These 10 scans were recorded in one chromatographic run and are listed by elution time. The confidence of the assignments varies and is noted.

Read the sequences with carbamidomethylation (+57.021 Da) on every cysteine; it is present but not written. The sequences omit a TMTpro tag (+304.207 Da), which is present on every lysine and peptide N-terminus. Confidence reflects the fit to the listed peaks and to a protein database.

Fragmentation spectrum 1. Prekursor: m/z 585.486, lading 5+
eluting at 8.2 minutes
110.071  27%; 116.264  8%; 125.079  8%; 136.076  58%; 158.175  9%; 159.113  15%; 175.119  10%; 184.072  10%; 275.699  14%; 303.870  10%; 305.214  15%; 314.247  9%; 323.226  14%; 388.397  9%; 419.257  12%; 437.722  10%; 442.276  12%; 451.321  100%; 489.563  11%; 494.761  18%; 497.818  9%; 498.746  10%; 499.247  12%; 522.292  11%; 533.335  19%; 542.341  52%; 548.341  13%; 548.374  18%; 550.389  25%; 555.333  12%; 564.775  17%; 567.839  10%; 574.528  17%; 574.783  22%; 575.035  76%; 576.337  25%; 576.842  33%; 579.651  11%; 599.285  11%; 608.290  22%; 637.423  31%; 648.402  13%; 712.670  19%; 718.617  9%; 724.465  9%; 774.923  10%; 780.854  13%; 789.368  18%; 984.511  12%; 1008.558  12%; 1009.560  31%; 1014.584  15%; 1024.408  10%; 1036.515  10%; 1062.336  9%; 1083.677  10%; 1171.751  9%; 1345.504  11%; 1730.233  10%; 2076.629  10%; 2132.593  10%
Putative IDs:
1) HSSGGGSRGGSSSGGGYGSGGGGSSSVK selected as M+1 - probable
Backbone bonds with an ion: 5 of 27
Matched peaks: Imm-H at 110.071, Imm-Y at 136.076, y2^2 at 275.699, whole tag at 305.214, b7^2 at 437.722, b1 at 442.276, y1 at 451.321, y2 at 550.389, y3 at 637.423

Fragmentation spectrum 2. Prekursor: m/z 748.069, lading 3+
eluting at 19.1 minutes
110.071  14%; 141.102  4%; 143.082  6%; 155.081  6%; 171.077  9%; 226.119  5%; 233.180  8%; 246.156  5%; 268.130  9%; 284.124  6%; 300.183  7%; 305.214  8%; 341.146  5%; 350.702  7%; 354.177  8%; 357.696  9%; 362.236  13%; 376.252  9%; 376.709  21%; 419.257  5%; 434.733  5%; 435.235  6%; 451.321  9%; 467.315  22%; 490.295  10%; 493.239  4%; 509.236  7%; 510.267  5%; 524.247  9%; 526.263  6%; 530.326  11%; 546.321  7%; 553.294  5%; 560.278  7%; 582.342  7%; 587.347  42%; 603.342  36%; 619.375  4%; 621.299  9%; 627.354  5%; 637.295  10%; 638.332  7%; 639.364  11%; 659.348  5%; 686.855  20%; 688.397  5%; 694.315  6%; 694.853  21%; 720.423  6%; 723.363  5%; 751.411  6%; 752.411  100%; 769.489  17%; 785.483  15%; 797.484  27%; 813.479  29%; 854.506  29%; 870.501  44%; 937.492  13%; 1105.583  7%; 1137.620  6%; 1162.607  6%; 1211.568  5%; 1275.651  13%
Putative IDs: not identified

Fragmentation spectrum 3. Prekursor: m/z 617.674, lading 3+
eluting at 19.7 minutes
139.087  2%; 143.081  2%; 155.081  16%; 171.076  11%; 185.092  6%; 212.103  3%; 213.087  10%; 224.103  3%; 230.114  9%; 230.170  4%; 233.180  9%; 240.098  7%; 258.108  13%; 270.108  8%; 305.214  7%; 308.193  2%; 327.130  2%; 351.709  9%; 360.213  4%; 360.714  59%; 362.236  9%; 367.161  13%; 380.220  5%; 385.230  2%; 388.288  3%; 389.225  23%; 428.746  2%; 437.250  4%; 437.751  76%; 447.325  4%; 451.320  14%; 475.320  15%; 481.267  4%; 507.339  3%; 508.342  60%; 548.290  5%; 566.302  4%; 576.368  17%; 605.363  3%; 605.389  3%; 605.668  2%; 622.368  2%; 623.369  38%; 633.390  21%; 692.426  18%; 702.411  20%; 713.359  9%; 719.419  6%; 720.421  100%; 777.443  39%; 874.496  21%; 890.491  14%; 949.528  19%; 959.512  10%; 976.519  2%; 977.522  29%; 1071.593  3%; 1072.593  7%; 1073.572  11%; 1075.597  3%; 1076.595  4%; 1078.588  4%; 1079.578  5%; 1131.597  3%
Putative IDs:
1) GLTGSP(ox)GSPGPDGK - favoured
Matched peaks: internal P(ox)G-CO at 143.081, internal PG at 155.081, internal P(ox)G at 171.076, internal SP at 185.092, internal PD at 213.087, internal GSP(ox)-H2O at 240.098, internal GSP(ox) at 258.108, internal GPD at 270.108, whole tag at 305.214, internal GPDG at 327.130, y4-H2O^2 at 351.709, y4^2 at 360.714, b1 at 362.236, internal PGPD at 367.161, y5-H2O^2 at 380.220, y5^2 at 389.225, y6-H2O^2 at 428.746, y6^2 at 437.751, a2 at 447.325, y1 at 451.320, b2 at 475.320, y7^2 at 481.267, y2 at 508.342, y9^2 at 566.302, b3 at 576.368, y3-H2O at 605.363, y3 at 623.369, b4 at 633.390, a5 at 692.426, b5-H2O at 702.411, b5 at 720.421, y5 at 777.443, y6 at 874.496, b7 at 890.491, a8 at 949.528, b8-H2O at 959.512, b8 at 977.522, b10 at 1131.597

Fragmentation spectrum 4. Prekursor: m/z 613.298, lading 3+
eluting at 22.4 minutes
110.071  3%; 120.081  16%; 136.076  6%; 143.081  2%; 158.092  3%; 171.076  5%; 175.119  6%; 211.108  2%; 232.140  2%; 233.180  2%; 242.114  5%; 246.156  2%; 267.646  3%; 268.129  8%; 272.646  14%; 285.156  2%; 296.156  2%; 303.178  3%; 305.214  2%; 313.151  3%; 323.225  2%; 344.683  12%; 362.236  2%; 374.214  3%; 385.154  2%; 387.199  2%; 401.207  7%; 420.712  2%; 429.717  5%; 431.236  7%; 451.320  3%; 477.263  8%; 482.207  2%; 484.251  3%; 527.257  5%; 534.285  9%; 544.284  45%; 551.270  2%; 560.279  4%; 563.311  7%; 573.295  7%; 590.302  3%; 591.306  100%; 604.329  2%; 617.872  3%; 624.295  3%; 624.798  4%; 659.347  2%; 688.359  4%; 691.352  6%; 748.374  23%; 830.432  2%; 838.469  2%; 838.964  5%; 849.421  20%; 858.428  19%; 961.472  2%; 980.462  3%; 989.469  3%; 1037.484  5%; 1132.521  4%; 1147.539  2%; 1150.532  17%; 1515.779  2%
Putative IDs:
1) GDGGPP(ox)GMTGFP(ox)GAAGR - probable
Backbone bonds with an ion: 16 of 16
Matched peaks: Imm-F at 120.081, internal AA at 143.081, y1-NH3 at 158.092, internal P(ox)G at 171.076, y1 at 175.119, internal PP(ox) at 211.108, y2 at 232.140, internal P(ox)GA at 242.114, internal GPP(ox) at 268.129, y6^2 at 272.646, y3 at 303.178, whole tag at 305.214, internal P(ox)GAA at 313.151, b1 at 362.236, y4 at 374.214, y5 at 431.236, b2 at 477.263, y6-NH3 at 527.257, b3 at 534.285, y6 at 544.284, a4 at 563.311, b4-H2O at 573.295, b4 at 591.306, y13^2 at 624.295, y13^2 13C at 624.798, b5 at 688.359, y7 at 691.352, y8 at 748.374, a7 at 830.432, y9 at 849.421, b7 at 858.428, a8 at 961.472, y10 at 980.462, b8 at 989.469, y11 at 1037.484, y12-H2O at 1132.521, b10 at 1147.539, y12 at 1150.532

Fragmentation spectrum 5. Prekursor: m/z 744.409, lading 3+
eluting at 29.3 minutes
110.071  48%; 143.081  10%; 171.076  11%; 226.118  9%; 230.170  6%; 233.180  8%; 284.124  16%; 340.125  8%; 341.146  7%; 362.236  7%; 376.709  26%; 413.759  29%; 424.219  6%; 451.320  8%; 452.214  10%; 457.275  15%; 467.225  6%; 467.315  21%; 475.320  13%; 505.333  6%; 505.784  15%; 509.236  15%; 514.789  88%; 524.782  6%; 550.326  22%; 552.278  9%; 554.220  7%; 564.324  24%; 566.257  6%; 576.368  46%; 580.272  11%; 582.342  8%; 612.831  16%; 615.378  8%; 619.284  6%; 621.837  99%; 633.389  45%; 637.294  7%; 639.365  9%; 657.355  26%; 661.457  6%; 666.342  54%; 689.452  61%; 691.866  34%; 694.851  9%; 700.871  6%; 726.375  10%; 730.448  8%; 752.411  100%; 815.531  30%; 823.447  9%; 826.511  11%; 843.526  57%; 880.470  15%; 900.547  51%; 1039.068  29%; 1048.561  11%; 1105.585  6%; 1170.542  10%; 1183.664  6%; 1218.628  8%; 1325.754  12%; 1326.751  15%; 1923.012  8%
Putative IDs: unassigned

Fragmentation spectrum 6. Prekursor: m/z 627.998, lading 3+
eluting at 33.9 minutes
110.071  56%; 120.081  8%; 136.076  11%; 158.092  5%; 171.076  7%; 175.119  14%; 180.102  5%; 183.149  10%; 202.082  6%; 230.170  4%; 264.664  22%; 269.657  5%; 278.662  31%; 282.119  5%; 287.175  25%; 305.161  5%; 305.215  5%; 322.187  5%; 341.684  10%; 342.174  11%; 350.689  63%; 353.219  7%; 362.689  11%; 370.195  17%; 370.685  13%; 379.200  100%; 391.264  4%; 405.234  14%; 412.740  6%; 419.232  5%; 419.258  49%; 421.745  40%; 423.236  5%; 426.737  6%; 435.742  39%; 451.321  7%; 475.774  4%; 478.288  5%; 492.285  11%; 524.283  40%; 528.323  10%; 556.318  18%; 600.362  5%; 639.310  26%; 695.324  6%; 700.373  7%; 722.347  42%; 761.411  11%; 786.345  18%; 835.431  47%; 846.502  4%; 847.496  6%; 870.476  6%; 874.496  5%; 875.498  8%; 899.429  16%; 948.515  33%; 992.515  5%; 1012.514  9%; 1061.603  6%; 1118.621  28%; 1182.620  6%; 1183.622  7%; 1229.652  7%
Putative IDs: not identified

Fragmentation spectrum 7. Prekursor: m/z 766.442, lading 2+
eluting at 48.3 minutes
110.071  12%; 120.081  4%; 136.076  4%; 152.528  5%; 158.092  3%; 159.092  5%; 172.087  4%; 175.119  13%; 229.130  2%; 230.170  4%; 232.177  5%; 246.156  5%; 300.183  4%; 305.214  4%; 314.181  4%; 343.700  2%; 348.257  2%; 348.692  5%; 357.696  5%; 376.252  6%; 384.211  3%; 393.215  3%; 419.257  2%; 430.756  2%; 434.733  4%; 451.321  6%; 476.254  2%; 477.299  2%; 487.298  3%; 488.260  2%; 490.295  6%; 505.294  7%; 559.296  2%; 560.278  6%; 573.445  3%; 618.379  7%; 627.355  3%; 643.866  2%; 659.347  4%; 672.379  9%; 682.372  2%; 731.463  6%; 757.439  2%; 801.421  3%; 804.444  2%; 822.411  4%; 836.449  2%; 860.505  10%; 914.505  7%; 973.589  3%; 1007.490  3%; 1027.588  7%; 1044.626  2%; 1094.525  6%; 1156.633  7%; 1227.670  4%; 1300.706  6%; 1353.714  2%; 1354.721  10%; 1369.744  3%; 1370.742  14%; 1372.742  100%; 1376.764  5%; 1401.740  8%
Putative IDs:
1) AEILELAGNAAR - secure
Backbone bonds with an ion: 9 of 11
Matched peaks: y1-NH3 at 158.092, y1 at 175.119, y2-NH3 at 229.130, y2 at 246.156, whole tag at 305.214, a1 at 348.257, b1 at 376.252, a2 at 477.299, y5 at 488.260, b2 at 505.294, y6 at 559.296, b3 at 618.379, y7 at 672.379, b4 at 731.463, parent-H2O^2 at 757.439, y8 at 801.421, b5 at 860.505, y9 at 914.505, b6 at 973.589, y10 at 1027.588, b7 at 1044.626, y11 at 1156.633

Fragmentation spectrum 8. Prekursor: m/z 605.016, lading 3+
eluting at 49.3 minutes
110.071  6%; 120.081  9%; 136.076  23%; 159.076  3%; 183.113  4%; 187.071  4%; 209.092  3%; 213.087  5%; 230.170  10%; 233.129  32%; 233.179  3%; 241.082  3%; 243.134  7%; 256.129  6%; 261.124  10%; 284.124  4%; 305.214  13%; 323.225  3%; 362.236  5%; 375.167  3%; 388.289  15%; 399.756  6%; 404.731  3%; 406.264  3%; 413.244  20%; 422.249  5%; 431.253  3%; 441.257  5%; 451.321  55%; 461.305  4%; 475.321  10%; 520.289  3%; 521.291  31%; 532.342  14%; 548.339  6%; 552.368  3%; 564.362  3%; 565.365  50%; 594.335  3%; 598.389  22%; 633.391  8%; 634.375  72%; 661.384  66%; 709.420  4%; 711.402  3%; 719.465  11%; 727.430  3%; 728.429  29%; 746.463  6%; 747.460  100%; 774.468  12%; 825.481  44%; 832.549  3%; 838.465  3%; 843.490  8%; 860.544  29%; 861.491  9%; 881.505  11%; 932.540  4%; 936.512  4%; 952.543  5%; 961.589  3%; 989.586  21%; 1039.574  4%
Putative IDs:
1) GLGEISAAT(-h2o)EFK - probable
2) GLGEISAATE(-h2o)FK - outside chance
The peaks do not settle the modification site.
Backbone bonds with an ion: 10 of 11
Matched peaks for the first candidate: Imm-F at 120.081, internal AT(-h2o)E at 284.124, whole tag at 305.214, b1 at 362.236, y5^2 at 441.257, y1 at 451.321, b2 at 475.321, y7^2 at 520.289, b3 at 532.342, y2 at 598.389, a4 at 633.391, b4 at 661.384, y3-H2O at 709.420, y3 at 727.430, b5 at 774.468, b6-H2O at 843.490, y5 at 881.505, b7 at 932.540, y6 at 952.543, y7 at 1039.574

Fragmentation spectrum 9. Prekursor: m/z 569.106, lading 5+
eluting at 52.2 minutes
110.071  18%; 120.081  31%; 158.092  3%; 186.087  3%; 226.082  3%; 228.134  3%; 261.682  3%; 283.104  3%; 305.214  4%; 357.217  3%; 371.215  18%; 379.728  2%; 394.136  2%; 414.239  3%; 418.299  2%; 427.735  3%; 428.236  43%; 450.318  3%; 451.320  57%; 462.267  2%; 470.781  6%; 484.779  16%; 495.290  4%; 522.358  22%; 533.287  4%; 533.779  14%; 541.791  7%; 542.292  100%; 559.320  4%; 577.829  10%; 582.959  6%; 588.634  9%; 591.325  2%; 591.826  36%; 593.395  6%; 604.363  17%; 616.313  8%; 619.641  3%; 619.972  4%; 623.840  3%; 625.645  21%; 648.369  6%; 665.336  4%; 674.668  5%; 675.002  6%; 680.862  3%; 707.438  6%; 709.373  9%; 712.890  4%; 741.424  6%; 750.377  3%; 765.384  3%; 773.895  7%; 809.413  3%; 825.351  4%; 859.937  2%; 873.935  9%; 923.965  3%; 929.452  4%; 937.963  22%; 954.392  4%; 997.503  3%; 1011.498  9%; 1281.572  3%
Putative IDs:
1) LGEHNIDVLEGNEQFINAAK and a sodium ion in place of a proton (+21.982 Da), position not fixed by the fragments - probable
Matched peaks: Imm-H at 110.071, Imm-F at 120.081, internal NA-CO at 158.092, internal NA at 186.087, internal NI at 228.134, y2^2 at 261.682, whole tag at 305.214, b4^2 at 371.215, internal NE(na)Q at 394.136, b1 at 418.299, b5^2 at 428.236, y1 at 451.320, b6^2 at 484.779, y2 at 522.358, b7-H2O^2 at 533.287, b7-NH3^2 at 533.779, b7^2 at 542.292, b8^2 at 591.826, y3 at 593.395, b3 at 604.363, y8^2 at 623.840, b9^2 at 648.369, y9^2 at 680.862, y4 at 707.438, y10^2 at 709.373, b10^2 at 712.890, b4 at 741.424, y11-NH3^2 at 765.384, y11^2 at 773.895, b13^2 at 873.935, b14-NH3^2 at 929.452, b14^2 at 937.963, b15^2 at 1011.498

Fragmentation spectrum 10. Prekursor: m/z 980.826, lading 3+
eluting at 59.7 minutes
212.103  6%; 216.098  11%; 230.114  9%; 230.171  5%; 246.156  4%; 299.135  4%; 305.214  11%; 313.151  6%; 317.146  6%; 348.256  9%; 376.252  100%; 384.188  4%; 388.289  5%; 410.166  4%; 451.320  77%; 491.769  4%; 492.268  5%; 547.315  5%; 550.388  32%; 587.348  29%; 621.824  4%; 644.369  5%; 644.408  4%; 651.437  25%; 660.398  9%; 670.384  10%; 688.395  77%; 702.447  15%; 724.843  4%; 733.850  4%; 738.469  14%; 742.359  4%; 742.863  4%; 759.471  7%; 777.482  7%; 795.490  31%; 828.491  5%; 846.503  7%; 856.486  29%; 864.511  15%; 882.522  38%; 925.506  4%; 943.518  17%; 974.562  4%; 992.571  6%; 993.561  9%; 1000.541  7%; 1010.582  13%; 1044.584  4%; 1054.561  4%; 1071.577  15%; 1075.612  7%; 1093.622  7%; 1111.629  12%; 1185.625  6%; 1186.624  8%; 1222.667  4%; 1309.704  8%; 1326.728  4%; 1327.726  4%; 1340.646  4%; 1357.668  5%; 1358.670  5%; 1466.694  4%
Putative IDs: no reliable match

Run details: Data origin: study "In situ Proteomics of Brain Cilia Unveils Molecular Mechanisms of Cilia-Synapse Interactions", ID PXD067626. The biological material was derived from Mus musculus. Experimental condition: extract: streptavidin-enriched biotinylated proteins; fraction: fraction 5. The enzyme used for digestion was trypsin. The experiment used HCD for fragmentation.